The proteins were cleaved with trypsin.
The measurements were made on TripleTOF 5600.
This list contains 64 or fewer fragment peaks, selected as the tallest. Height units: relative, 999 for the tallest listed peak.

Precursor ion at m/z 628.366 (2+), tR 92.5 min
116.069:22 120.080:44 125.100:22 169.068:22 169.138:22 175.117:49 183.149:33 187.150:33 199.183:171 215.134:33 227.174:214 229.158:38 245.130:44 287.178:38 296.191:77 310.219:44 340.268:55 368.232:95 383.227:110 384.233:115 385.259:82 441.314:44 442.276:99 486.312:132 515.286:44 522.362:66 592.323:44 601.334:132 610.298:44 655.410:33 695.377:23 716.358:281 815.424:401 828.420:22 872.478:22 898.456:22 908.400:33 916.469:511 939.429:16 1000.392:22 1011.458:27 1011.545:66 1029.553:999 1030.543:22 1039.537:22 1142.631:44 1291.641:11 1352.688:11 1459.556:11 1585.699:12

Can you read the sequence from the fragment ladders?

The precursor m/z of 628.366 at charge 2+ translates to a neutral mass of 1254.717 Da.

Starting from water plus a proton (19.018), the y series reads from the C-terminus:
y1 175.117: +156.099 = R
y3 385.259: +210.142 = a mass that would fit L/I + P
y4 486.312: +101.053 = T
y5 601.334: +115.022 = D
y6 716.358: +115.024 = D
y7 815.424: +99.066 = V
y8 916.469: +101.045 = T
y9 1029.553: +113.084 = L/I
y10 1142.631: +113.078 = L/I
Going from the last y ion to the whole peptide (MH+): 113.09 = L/I

The b series goes from the N-terminus, and its starting value is a proton (1.007):
b2 227.174: +226.167 = tentatively L/I + L/I
b4 441.314: +214.140 = a mass that would fit L/I + T
b6 655.410: +214.096 = a mass that would fit D + V

So far the sequence reads LLLTVDDT[210.142]R, with masses in place of the unread parts. L = Leu or Ile.

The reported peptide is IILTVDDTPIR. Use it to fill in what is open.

The gap of 210.142 is PI, calculated 210.137.
Whole peptide: calculated 1254.718 Da, measured 1254.717.

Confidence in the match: almost certain
Ions assigned:
175.117: y1
199.183: a2
227.174: b2
368.232: y3-NH3
385.259: y3
441.314: b4
486.312: y4
515.286: y9 2+
522.362: b5-H2O
601.334: y5
655.410: b6
716.358: y6
815.424: y7
898.456: y8-H2O
916.469: y8
1011.545: y9-H2O
1029.553: y9
1142.631: y10